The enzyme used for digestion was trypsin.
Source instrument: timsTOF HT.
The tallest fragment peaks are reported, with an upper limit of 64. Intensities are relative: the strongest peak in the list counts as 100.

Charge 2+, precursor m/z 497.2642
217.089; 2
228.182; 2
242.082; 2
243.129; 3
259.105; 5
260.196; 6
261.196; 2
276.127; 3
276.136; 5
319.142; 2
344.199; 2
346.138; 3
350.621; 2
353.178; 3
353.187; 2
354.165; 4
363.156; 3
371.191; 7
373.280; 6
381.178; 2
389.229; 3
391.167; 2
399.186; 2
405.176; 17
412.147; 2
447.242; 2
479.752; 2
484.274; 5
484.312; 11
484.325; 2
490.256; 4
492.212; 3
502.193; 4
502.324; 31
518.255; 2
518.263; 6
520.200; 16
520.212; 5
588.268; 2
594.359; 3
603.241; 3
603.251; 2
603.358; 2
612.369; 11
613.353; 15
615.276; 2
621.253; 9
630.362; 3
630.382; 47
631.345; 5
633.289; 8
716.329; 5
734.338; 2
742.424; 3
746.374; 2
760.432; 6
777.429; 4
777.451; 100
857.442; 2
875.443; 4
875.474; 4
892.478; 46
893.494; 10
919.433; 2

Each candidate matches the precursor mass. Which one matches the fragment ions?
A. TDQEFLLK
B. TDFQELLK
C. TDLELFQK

Final answer: B, TDFQELLK.

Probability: 0.99
Peak identities:
mz,ion
260.196,y2
276.136,internal FQ
346.138,b3-H2O
371.191,internal QEL
373.280,y3
389.229,y6^2+
405.176,internal FQE
484.274,internal QELL
484.312,y4-H2O
492.212,b4
502.324,y4
518.263,internal FQEL
603.241,b5-H2O
612.369,y5-H2O
613.353,y5-NH3
621.253,b5
630.382,y5
716.329,b6-H2O
734.338,b6
760.432,y6-NH3
777.451,y6
892.478,y7